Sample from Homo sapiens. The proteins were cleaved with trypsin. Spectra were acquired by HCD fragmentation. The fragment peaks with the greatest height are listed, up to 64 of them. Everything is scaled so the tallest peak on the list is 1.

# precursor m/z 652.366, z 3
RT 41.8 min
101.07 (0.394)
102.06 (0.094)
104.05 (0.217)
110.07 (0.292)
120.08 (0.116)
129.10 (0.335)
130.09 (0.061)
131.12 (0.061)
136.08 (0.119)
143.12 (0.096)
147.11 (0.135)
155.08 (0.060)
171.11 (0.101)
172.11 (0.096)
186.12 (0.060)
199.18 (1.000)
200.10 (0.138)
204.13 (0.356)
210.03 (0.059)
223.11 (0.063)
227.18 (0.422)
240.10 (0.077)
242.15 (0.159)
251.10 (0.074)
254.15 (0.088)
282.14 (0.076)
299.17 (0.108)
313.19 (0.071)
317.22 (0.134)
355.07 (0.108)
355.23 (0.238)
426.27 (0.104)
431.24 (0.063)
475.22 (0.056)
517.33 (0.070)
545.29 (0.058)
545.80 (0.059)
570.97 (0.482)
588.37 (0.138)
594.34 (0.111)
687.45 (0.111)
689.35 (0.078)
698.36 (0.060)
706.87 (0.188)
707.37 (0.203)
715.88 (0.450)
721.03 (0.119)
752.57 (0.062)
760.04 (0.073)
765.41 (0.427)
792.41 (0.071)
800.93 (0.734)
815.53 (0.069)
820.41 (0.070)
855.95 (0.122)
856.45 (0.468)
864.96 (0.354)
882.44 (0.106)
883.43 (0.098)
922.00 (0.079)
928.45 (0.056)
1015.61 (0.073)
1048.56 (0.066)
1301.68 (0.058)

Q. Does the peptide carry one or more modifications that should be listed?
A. The answer is no.

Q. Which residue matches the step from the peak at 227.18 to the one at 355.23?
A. The gap comes to 128.05. The residue that fits is glutamine (Q), residue mass 128.06.

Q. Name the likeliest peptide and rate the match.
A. LLQAVENGDAEKVASLLGK, 0.99

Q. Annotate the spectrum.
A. 147.11 y1; 204.13 y2; 317.22 y3; 517.33 y5; 588.37 y6; 815.53 y8; 1015.61 y10; 594.34 y12^2; 715.88 y14^2; 765.41 y15^2; 800.93 y16^2; 864.96 y17^2; 227.18 b2; 355.23 b3; 426.27 b4; 129.10 y1-H2O; 130.09 y1-NH3; 186.12 y2-H2O; 706.87 y14-H2O^2; 707.37 y14-NH3^2; 792.41 y16-NH3^2; 855.95 y17-H2O^2; 856.45 y17-NH3^2; 199.18 a2; 143.12 internal AV-CO; 171.11 internal AV; 172.11 internal QA-CO; 200.10 internal QA; 242.15 internal LQ; 299.17 internal QAV; 313.19 internal LQA; 101.07 immonium Q; 102.06 immonium E

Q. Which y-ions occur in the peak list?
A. y1, y2, y3, y5, y6, y8, y10, y12, y14, y15, y16 and y17.

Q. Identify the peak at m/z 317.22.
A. m/z 317.22 corresponds to y3, i.e. the last 3 residues (LGK), charge 1+.

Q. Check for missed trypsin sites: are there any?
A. Missed cleavage count: 1; located after K12.

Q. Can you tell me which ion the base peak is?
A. The signal at m/z 199.18 corresponds to a2, namely the first 2 residues (LL), charge 1+, minus CO.